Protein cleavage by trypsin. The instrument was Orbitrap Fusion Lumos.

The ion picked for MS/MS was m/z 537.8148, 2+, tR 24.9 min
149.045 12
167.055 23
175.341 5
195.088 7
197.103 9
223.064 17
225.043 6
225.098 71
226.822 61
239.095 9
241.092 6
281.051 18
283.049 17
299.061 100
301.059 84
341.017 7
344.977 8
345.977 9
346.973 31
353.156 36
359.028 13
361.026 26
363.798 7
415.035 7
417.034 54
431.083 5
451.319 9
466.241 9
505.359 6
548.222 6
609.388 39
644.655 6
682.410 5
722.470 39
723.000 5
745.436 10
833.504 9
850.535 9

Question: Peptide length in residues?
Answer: Number of residues: 7.

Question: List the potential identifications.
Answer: SHQLASK[TMTpro]
ID confidence: probable, 90%

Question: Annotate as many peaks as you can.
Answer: y1 = 451.319, y3 = 609.388, y4 = 722.470, y5 = 850.535, b2 = 225.098, b3 = 353.156, b4 = 466.241, y5-NH3 = 833.504, a2 = 197.103

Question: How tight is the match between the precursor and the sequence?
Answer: The error is -0.3 ppm relative to the theoretical m/z of 537.8150.

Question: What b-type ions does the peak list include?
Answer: b2, b3 and b4.

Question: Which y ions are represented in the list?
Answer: y1, y3, y4 and y5.